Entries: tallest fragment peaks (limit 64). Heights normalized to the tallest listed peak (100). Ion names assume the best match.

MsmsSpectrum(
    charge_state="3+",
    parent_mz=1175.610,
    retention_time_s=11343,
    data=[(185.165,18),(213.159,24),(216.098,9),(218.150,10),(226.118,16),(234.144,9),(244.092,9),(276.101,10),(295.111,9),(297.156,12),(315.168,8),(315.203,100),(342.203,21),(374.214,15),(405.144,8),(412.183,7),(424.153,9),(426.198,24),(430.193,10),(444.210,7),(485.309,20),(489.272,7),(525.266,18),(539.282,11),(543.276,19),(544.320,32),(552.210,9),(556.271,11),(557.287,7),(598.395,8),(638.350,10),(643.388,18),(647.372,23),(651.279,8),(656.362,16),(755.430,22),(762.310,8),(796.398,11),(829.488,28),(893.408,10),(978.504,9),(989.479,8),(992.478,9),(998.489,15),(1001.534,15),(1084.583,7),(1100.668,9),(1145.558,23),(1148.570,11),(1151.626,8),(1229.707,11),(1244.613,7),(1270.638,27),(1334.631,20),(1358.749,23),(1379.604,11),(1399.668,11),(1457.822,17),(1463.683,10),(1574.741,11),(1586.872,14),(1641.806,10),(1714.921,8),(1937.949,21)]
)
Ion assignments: y3 +QAR = 374.21 | y5 +GL = 544.32 | y6 +V = 643.39 | y8 +SV = 829.49 | y10 +GD = 1001.53 | y11 +M[+15.9949] = 1148.57 | y13 +GE = 1334.63 | y14 +E = 1463.68 | b3 +SGA = 216.10 | b4 +V = 315.17 | b5 +D = 430.19 | b6 +I = 543.28 | b7 +I = 656.36 | b8 +V = 755.43 | y13-CH4SO = 1270.64 | y16-CH4SO = 1641.81 | y19-CH4SO = 1937.95 | y19-H2O++ = 992.48 | b4-H2O = 297.16 | b5-H2O = 412.18 | b6-H2O = 525.27 | b7-H2O = 638.35 | b12-H2O = 1151.63 | int DII = 342.20 | int PQAE = 426.20 | int PQAEL = 539.28
Potential peptides:
1. SGAVDIIVIDSVAALVPQAELEGEM[+15.9949]GDSVVGLQAR (confidence 90%)
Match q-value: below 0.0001
Source protein: Protein RecA (recA, O52393)
Residues: 148-182
Protein's organism: Chlorobaculum tepidum

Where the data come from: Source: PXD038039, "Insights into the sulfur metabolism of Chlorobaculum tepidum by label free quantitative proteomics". The sample comes from Chlorobaculum tepidum TLS. The sample: material: whole cell lysate; time: 20 hours post incubation. Proteins were cut into peptides with trypsin. The fragmentation method was HCD.